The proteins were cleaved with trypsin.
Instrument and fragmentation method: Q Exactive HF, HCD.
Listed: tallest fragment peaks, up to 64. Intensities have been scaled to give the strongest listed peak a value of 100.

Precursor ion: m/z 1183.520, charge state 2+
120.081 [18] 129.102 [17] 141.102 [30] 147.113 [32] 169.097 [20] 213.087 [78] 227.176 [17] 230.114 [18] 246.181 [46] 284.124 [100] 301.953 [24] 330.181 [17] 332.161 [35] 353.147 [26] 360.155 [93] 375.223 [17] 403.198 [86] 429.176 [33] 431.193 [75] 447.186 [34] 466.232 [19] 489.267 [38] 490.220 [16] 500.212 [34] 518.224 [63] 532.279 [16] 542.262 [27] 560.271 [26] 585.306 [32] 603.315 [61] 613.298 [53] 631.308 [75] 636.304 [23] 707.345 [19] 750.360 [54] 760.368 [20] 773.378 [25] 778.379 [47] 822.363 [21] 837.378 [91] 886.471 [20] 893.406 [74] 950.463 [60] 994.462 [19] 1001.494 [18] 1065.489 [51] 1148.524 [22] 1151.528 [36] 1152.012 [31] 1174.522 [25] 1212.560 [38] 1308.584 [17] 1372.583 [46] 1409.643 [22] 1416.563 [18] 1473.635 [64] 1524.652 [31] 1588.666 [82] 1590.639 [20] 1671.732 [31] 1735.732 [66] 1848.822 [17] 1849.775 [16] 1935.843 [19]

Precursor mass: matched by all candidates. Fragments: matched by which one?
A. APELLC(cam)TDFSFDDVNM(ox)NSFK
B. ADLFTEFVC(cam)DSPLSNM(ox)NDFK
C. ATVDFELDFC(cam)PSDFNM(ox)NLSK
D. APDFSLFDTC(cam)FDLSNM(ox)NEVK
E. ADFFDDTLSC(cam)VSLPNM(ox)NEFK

Best fit: D

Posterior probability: 0.99
Ion assignments: b3 = 284.124; int PDF = 360.155; y7 = 837.378; a4 = 403.198; y13 = 1588.666; int PD = 213.087; b6 = 631.308; b4 = 431.193; b8 = 893.406; y14 = 1735.732; y12 = 1473.635; b5 = 518.224; a6 = 603.315; y8 = 950.463; b6-H2O = 613.298; y9 = 1065.489; b7 = 778.379; y11 = 1372.583; y2 = 246.181; y10 = 1212.560; y4 = 489.267; precursor-CH4SO^2 = 1151.528; int PDFS = 447.186; b5-H2O = 500.212; y1 = 147.113; y14-CH4SO = 1671.732; a2 = 141.102; int PDFSL = 560.271; y7-CH4SO = 773.378; precursor-H2O^2 = 1174.522; y5 = 636.304; y12-CH4SO = 1409.643; b7-H2O = 760.368; b2 = 169.097; b9 = 994.462; int PDFSLF = 707.345; y16 = 1935.843; Imm-F = 120.081; y9-CH4SO = 1001.494; y3 = 375.223; y11-CH4SO = 1308.584; y15 = 1848.822; y1-H2O = 129.102